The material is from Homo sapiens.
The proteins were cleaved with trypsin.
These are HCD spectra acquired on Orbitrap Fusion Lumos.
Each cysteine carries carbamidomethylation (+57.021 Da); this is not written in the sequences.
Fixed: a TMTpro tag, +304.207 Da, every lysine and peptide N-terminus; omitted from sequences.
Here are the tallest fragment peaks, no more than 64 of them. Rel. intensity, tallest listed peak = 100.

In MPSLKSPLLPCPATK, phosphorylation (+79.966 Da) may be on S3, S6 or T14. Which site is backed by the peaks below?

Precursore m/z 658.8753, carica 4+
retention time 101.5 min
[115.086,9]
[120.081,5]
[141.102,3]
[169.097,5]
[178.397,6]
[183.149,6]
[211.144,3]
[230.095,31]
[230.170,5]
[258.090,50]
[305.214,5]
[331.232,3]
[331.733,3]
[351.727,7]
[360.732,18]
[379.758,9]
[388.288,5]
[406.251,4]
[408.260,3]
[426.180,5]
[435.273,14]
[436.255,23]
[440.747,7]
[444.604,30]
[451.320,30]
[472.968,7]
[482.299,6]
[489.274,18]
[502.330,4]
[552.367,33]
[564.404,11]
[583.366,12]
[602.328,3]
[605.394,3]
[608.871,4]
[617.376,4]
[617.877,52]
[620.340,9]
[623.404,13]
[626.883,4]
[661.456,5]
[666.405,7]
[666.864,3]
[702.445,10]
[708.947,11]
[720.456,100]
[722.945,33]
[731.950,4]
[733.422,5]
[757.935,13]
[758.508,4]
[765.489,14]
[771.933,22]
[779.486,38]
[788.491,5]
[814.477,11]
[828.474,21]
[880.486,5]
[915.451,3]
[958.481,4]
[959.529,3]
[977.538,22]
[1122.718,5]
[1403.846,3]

The modified residue is S6: MPSLKS(+79.97)PLLPCPATK. Localization to S6 is in line with b5++ at 583.366, b3 at 620.340 and b4 at 733.422; localization to S3 is not. Modification at S6 explains y2 at 552.367, y4 at 720.456 and b8++ at 771.933; modification at T14 does not.

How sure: confident
Explained peaks: 451.32 y1, 552.37 y2, 623.40 y3, 720.46 y4, 360.73 y4++, 880.49 y5, 440.75 y5++, 977.54 y6, 489.27 y6++, 436.26 b1, 620.34 b3, 733.42 b4, 583.37 b5++, 666.86 b6++, 771.93 b8++, 828.47 b9++, 605.39 y3-H2O, 702.45 y4-H2O, 351.73 y4-H2O++, 959.53 y6-H2O, 602.33 b3-H2O, 617.88 b6-H3PO4++, 666.41 b7-H3PO4++, 722.95 b8-H3PO4++, 779.49 b9-H3PO4++, 408.26 a1, 141.10 internal-PA-CO, 169.10 internal-PA, 183.15 internal-PL-CO, 211.14 internal-PL, 230.10 internal-PC-CO, 258.09 internal-PC, 426.18 internal-PCPA, 305.21 intact tag